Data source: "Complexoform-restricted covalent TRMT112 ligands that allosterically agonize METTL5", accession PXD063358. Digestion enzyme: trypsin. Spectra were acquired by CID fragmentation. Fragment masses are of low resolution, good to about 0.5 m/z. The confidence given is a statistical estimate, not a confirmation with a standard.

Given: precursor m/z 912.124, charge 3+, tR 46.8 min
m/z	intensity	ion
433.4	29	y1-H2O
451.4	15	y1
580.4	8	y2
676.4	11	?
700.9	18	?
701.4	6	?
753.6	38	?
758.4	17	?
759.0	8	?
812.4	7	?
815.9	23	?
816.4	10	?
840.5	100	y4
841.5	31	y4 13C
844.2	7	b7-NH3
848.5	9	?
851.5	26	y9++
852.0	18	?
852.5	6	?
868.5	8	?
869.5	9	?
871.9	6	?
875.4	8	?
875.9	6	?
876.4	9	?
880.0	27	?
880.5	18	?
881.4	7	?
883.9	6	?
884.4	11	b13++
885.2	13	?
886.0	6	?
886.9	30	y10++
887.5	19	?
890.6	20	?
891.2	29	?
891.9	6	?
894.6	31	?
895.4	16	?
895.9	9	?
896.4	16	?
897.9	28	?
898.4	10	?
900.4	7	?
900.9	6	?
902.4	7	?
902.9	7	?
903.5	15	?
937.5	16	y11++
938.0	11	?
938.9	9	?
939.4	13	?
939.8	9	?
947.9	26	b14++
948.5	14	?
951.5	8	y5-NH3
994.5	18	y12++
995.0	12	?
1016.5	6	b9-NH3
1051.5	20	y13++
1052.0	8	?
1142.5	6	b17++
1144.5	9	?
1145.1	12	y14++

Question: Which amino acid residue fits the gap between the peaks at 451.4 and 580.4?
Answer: The gap amounts to 129.0; the matching residue is glutamate (E) at residue mass 129.0.

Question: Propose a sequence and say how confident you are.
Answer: LGEM[Oxidation]WNNTAADDK[TMTpro]QPYEK[TMTpro] (0.98)

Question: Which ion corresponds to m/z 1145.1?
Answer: m/z 1145.1 corresponds to y14++, i.e. the last 14 residues (WNNTAADDKQPYEK), charge 2+.

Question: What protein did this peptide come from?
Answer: High mobility group protein B1 (HMGB1, P09429), residues 129 to 146.

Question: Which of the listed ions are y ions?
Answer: y1, y2, y4, y9, y10, y11, y12, y13 and y14.